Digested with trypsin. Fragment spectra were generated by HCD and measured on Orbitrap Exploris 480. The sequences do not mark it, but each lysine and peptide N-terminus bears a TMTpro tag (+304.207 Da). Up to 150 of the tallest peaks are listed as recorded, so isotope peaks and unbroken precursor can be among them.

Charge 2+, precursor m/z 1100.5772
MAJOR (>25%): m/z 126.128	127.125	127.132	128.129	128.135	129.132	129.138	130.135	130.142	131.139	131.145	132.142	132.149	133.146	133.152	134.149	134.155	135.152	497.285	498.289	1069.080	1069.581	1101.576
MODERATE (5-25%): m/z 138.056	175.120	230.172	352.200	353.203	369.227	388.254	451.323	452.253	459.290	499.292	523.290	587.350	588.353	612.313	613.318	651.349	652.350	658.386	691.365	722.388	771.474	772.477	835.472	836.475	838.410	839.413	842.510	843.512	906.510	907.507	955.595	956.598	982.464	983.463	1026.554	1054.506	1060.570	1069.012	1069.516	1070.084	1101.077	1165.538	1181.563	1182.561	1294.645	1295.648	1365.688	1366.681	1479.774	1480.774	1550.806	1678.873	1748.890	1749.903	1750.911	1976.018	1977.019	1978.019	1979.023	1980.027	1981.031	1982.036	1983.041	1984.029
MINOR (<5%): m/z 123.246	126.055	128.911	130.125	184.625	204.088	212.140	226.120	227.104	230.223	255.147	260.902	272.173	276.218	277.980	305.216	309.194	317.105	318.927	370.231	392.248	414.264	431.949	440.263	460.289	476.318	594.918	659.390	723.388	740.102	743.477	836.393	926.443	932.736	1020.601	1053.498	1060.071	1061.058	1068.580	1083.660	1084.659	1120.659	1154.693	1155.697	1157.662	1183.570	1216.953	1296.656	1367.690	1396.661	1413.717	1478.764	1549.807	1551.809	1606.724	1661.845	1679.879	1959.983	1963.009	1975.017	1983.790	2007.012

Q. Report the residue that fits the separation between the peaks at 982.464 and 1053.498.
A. The gap comes to 71.034. The residue that fits is alanine (A), residue mass 71.037.

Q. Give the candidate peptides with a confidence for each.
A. M[Oxidation]AQALALQAGSPEDGAPPR, secure, 99%

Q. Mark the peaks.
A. 497.285 y5 | 130.142 reporter | 129.138 reporter | 130.135 reporter | 132.149 reporter | 135.152 reporter | 131.145 reporter | 129.132 reporter | 133.146 reporter | 131.139 reporter | 133.152 reporter | 498.289 y5 isotope | 128.129 reporter | 127.125 reporter | 134.155 reporter | 128.135 reporter | 134.149 reporter | 132.142 reporter | 127.132 reporter | 126.128 reporter | 352.200 y3-NH3 | 369.227 y3 | 842.510 b6-CH4SO | 658.386 b4-CH4SO | 771.474 b5-CH4SO | 906.510 b6 | 772.477 b5-CH4SO isotope | 982.464 y10 | 587.350 b3-CH4SO | 1365.688 y14 | 651.349 b3 | 1181.563 y12 | 843.512 b6-CH4SO isotope | 175.120 y1 | 452.253 b1 | 523.290 b2 | 835.472 b5 | 459.290 b2-CH4SO | 838.410 y8 | 836.475 b5 isotope | 722.388 b4 | 955.595 b7-CH4SO | 956.598 b7-CH4SO isotope | 1748.890 y18 | 1294.645 y13 | 612.313 y6 | 983.463 y10 isotope | 353.203 y3-NH3 isotope | 652.350 b3 isotope | 907.507 b6 isotope | 588.353 b3-CH4SO isotope | 499.292 y5 2nd isotope | 305.216 tag ion | 1068.580 p-CH4SO++ | 723.388 b4 isotope | 1154.693 b9-CH4SO | 1083.660 b8-CH4SO | 1084.659 b8-CH4SO isotope | 255.147 y2-NH3 | 1155.697 b9-CH4SO isotope | 1053.498 y11 | 1478.764 y15 | 1549.807 y16 | 440.263 y4 | 460.289 b2-CH4SO isotope | 659.390 b4-CH4SO isotope | 370.231 y3 isotope | 272.173 y2 | 226.120 int. GAP

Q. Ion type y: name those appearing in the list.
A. y1, y2, y3, y4, y5, y6, y8, y10, y11, y12, y13, y14, y15, y16 and y18.

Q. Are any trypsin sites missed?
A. None.

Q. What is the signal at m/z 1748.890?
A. It is y18 at m/z 1748.890: the last 18 residues (AQALALQAGSPEDGAPPR), charge 1+.

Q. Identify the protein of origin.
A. Liprin-alpha-3 (Ppfia3, P60469), residues 727 to 745.